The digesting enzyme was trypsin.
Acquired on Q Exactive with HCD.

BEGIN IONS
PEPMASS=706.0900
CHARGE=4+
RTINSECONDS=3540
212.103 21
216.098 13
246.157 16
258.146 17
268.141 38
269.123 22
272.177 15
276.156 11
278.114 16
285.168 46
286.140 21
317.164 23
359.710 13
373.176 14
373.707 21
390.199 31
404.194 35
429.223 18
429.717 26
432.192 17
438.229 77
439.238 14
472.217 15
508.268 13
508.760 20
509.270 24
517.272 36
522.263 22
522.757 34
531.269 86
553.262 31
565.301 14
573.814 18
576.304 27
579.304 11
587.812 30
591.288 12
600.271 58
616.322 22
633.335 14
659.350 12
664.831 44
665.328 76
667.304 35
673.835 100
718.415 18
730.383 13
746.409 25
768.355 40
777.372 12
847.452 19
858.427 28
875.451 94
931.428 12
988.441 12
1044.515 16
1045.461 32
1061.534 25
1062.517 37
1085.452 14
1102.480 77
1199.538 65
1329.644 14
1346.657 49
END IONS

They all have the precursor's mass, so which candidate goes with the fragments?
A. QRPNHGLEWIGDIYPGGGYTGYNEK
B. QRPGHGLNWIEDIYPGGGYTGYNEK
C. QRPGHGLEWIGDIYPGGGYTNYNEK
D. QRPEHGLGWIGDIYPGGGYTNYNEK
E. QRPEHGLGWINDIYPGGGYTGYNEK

Answer: C, QRPGHGLEWIGDIYPGGGYTNYNEK.

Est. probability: 0.99
Annotation: {"y(2)+": 276.156, "y(3)+": 390.199, "y(4)+": 553.262, "y(5)+": 667.304, "y(6)+": 768.355, "y(7)+": 931.428, "y(8)+": 988.441, "y(9)+": 1045.461, "y(10)+": 1102.480, "y(11)+": 1199.538, "y(11)++": 600.271, "b(2)+": 285.168, "b(4)+": 439.238, "b(5)+": 576.304, "b(6)++": 317.164, "b(7)+": 746.409, "b(7)++": 373.707, "b(8)+": 875.451, "b(8)++": 438.229, "b(9)+": 1061.534, "b(9)++": 531.269, "b(10)++": 587.812, "b(11)++": 616.322, "b(12)+": 1346.657, "b(12)++": 673.835, "b(13)++": 730.383, "y(2)-H2O+": 258.146, "y(3)-NH3+": 373.176, "y(10)-NH3+": 1085.452, "b(2)-NH3+": 268.141, "b(8)-NH3+": 858.427, "b(8)-H2O++": 429.223, "b(8)-NH3++": 429.717, "b(9)-NH3+": 1044.515, "b(9)-H2O++": 522.263, "b(9)-NH3++": 522.757, "b(10)-NH3++": 579.304, "b(12)-NH3+": 1329.644, "b(12)-H2O++": 664.831, "b(12)-NH3++": 665.328, "a(7)+": 718.415, "a(8)+": 847.452, "int PGG": 212.103, "int TN": 216.098, "int PGGG": 269.123, "int NY": 278.114, "int IGD": 286.140, "int PGGGY": 432.192, "int WIGD": 472.217, "int PGHGLE": 591.288}